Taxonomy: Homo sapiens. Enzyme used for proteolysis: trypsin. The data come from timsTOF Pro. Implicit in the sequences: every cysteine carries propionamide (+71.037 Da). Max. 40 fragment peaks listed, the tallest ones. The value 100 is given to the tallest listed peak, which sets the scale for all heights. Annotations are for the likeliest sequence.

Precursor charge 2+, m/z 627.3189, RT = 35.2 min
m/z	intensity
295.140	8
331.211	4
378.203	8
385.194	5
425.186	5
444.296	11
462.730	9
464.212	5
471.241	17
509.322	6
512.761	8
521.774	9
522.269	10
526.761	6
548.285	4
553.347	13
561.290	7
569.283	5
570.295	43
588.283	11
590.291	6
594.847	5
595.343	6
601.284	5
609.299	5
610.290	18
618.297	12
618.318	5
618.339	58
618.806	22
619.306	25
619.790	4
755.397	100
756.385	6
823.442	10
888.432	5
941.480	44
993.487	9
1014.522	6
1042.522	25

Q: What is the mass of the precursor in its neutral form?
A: Using (m/z − 1.00728) × 2, the mass is 1252.623 Da.

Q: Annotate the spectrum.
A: y6 = 755.397, y5 = 618.339, y7 = 941.480, y9++ = 570.295, parent-NH3++ isotope = 619.306, y8 = 1042.522, parent-NH3++ = 618.806, y7++ = 471.241, y4 = 444.296, y7-NH3++ = 462.730, y8++ = 521.774, b3-H2O = 295.140, y6++ = 378.203, y8-H2O++ = 512.761, y9-H2O++ = 561.290, parent-H2O++ = 618.318, y3 = 331.211

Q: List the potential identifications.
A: NPTWHCIVGR (prob. 0.99)

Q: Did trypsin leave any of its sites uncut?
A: Missed sites: 0.

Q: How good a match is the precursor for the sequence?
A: Compared with the calculated m/z (627.3140), the error amounts to +7.8 ppm.

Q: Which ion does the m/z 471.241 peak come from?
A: m/z 471.241 is y7++: the last 7 residues (WHCIVGR), charge 2+.